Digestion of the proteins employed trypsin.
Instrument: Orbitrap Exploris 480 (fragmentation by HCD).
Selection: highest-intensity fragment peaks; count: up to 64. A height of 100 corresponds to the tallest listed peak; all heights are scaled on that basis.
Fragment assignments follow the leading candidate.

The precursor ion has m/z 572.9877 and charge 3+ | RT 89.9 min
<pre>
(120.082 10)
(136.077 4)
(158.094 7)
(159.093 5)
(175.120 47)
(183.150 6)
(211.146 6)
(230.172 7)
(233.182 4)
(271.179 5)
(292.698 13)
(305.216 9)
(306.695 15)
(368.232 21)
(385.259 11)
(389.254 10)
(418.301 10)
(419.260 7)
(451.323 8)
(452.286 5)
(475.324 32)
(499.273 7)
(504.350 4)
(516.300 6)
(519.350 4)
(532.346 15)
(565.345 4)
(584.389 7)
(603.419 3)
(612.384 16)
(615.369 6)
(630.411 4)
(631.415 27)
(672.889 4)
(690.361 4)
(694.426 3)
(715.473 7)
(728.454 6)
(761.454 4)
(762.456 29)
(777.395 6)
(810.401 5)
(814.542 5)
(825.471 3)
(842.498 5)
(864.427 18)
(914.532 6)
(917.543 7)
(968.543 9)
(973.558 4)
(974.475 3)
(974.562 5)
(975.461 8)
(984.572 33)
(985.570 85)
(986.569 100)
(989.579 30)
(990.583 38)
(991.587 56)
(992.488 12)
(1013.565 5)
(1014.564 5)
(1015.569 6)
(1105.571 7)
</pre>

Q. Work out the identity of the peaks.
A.
y1 175.120
y3 389.254
y5 690.361
y6 777.395
y7 864.427
y8 992.488
y9 1105.571
b1 418.301
b2 475.324
b3 612.384
b3²⁺ 306.695
y1-NH3 158.094
y2-NH3 271.179
y8-H2O 974.475
y8-NH3 975.461
a3 584.389
immonium W 159.093
whole tag 305.216

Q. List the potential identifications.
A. [+304.2071]-LGHLQSSWDTLR (confidence 99%)

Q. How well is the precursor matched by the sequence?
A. From the calculated m/z, 572.9833, an error of +7.7 ppm follows.